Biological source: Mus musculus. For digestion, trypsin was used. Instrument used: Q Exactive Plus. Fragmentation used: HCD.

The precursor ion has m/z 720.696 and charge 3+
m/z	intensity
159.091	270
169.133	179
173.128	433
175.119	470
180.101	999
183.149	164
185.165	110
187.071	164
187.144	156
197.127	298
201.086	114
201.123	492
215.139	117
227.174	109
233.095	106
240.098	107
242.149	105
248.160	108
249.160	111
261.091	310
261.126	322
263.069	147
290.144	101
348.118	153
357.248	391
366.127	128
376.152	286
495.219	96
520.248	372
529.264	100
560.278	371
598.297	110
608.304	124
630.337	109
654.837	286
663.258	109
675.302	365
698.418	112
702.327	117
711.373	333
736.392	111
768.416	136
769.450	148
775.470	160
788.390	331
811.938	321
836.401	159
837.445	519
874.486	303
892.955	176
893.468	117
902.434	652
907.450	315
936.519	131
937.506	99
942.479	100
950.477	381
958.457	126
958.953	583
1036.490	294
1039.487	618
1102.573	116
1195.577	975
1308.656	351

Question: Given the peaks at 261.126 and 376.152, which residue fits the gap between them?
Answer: The distance between the peaks is 115.026, which fits the residue mass of aspartate (D), 115.027.

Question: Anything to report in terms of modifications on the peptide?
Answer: Yes, record oxidation on M2.

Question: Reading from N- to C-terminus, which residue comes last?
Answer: Residue: arginine (R).

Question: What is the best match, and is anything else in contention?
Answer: IM[Oxidation]DYSLLLGVHNIDQQER (99%)

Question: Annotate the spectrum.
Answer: y10 1195.58 | y7 902.43 | y8 1039.49 | y1 175.12 | y16 2+ 950.48 | y8 2+ 520.25 | y4 560.28 | y5 675.30 | y11 1308.66 | y12 2+ 711.37 | y6 788.39 | b2 261.13 | b2-CH4SO 197.13 | b3 376.15 | y11 2+ 654.84 | y15 2+ 892.96 | int DYS-H2O 348.12 | int DYS 366.13 | y10 2+ 598.30

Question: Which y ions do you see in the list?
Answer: y1, y4, y5, y6, y7, y8, y10, y11, y12, y15 and y16.

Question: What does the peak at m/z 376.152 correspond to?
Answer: m/z: 376.152 | Ion: b3 | Description: the first 3 residues (IMD), charge 1+